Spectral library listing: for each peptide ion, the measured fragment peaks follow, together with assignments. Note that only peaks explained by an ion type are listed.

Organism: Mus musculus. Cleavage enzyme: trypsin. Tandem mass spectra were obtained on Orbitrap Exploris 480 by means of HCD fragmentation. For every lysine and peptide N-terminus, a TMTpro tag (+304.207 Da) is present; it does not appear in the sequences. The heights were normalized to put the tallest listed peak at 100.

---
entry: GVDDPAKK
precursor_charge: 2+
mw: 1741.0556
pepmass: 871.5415
data:
- [1291.76, 8, "b7"]
- [1281.77, 5, "y6"]
- [1263.76, 2, "y6-H2O"]
- [1166.74, 14, "y5"]
- [1051.72, 100, "y4"]
- [954.66, 5, "y3"]
- [883.63, 15, "y2"]
- [862.53, 5, "parent-H2O 2+"]
- [859.45, 6, "b6"]
- [831.46, 3, "a6"]
- [788.42, 2, "b5"]
- [716.43, 3, "DPAK internal"]
- [691.36, 78, "b4"]
- [646.38, 4, "b7 2+"]
- [601.40, 9, "PAK internal"]
- [583.88, 5, "y5 2+"]
- [576.33, 27, "b3"]
- [526.36, 31, "y4 2+"]
- [461.31, 9, "b2"]
- [451.32, 23, "y1"]
- [433.31, 5, "a2"]
- [362.24, 11, "b1"]
- [305.22, 16, "intact tag"]
Confidence: near certain